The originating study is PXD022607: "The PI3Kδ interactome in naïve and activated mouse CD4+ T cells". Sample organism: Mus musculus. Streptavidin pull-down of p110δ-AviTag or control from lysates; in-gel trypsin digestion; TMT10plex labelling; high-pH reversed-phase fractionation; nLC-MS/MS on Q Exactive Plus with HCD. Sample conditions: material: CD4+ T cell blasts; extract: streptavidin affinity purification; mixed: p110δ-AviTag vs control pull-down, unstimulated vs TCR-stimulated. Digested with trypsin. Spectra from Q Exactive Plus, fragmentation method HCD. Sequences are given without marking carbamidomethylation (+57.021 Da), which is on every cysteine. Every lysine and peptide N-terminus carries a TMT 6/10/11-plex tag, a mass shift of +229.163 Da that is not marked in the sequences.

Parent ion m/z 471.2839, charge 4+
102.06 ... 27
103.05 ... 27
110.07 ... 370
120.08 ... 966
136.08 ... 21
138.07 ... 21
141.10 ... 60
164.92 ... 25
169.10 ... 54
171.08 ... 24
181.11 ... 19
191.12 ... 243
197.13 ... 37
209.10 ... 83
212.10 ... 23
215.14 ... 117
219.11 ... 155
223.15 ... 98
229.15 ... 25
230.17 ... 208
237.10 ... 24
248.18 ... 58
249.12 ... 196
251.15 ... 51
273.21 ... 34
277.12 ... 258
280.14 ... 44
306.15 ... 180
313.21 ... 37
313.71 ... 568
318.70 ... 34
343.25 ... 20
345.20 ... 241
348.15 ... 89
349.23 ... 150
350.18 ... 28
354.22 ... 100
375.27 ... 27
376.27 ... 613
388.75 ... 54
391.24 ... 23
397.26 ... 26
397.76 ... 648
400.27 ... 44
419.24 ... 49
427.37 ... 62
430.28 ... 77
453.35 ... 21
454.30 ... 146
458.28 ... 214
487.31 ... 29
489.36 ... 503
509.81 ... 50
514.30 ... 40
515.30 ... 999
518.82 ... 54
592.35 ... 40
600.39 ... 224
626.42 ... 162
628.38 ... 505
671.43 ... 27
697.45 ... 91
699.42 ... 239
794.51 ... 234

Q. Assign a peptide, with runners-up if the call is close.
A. DLGLAFEIPAHIK [firm]

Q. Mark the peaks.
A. y1 (376.27), y2 (489.36), y3 (626.42), y3++ (313.71), y4 (697.45), y4++ (349.23), y5 (794.51), y5++ (397.76), y6++ (454.30), y7++ (518.82), y8++ (592.35), b1 (345.20), b2 (458.28), b3 (515.30), b4 (628.38), b5 (699.42), y7-H2O++ (509.81), a2 (430.28), a3 (487.31), a4 (600.39), a5 (671.43), int PA-CO (141.10), int PA (169.10), int AH-CO (181.11), int AF-CO (191.12), int AH (209.10), int AF (219.11), int HI-CO (223.15), int FE-CO (249.12), int HI (251.15), int FE (277.12), int PAH (306.15), int AFE (348.15), int IPAH (419.24), E immonium (102.06), H immonium (110.07), F immonium (120.08), cleaved tag (230.17)

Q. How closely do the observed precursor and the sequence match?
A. m/z (calc) = 471.2855; error = -3.4 ppm.

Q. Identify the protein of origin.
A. ATP-dependent RNA helicase DDX1 (Ddx1, Q91VR5), residues 211 to 223.